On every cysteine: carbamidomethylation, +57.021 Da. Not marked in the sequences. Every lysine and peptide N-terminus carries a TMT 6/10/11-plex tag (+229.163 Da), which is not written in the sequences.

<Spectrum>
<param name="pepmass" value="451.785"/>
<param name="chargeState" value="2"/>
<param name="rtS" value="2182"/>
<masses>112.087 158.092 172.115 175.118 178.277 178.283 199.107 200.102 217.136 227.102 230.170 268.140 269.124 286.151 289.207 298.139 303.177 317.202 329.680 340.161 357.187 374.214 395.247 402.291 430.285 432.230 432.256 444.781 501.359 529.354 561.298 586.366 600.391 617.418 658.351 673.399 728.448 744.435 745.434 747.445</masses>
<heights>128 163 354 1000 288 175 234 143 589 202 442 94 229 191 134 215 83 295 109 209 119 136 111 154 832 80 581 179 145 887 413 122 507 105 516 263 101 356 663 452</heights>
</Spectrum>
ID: SLLGAGR (80%)
Peak assignments:
  112.087 imm. R-NH3
  158.092 y1-NH3
  175.118 y1
  230.170 cleaved tag
  286.151 y3-NH3
  289.207 a1
  303.177 y3
  317.202 b1
  402.291 a2
  430.285 b2
  586.366 y6
  600.391 b4
  728.448 b6

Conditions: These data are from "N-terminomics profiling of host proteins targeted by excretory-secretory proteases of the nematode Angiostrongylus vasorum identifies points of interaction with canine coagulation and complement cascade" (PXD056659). The study covers Canis lupus familiaris and Angiostrongylus vasorum. Conditions of this sample: material: serum; health: healthy; tmt channels: Angiostrongylus vasorum ESP-treated and PBS control, 5 dogs each; extract: post-polymer N-terminal peptides (TAILS). The digesting enzyme was trypsin. Acquired on Orbitrap Fusion Lumos with HCD.